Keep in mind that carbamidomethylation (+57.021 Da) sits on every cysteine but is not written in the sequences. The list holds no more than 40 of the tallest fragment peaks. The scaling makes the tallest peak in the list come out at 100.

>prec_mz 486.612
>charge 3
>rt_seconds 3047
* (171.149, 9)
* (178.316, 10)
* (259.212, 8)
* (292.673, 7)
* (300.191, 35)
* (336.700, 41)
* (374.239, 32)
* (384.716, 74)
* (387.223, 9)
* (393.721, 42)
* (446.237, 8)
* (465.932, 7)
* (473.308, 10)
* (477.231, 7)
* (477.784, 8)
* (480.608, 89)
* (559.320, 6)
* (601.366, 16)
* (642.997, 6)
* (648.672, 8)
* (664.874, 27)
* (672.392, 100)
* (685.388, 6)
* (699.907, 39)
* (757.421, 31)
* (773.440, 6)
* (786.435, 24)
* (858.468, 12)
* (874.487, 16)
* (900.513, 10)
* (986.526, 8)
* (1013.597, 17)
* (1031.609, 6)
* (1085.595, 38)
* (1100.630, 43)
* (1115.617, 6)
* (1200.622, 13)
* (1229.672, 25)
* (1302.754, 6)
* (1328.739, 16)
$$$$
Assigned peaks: 672.392 [y6], 336.700 [y6^2+], 773.440 [y7], 387.223 [y7^2+], 874.487 [y8], 446.237 [z4], 559.320 [z5], 757.421 [z7], 858.468 [z8], 986.526 [z9], 1085.595 [z10], 1200.622 [z11], 292.673 [b5^2+], 685.388 [b6], 786.435 [b7], 393.721 [b7^2+], 259.212 [c2], 374.239 [c3], 473.308 [c4], 601.366 [c5], 900.513 [c8], 1013.597 [c9], 1100.630 [c10], 1229.672 [c11], 1328.739 [c12], 664.874 [c12^2+], 384.716 [b7-18^2+], 480.608 [precursor-18^3+]
Best match: KIDVQTTPLSEVK, probability 0.99
Molecular formula: C64H112N16O22
Bonds covered: 11 of 12
Order taken from the database: K1-I2

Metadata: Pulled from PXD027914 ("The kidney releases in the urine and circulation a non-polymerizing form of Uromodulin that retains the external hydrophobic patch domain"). Sample details: organism: Homo sapiens; method: Orbitrap Fusion Lumos, trypsin digest, EThcD. Cleavage enzyme: trypsin. Fragmented by EThcD.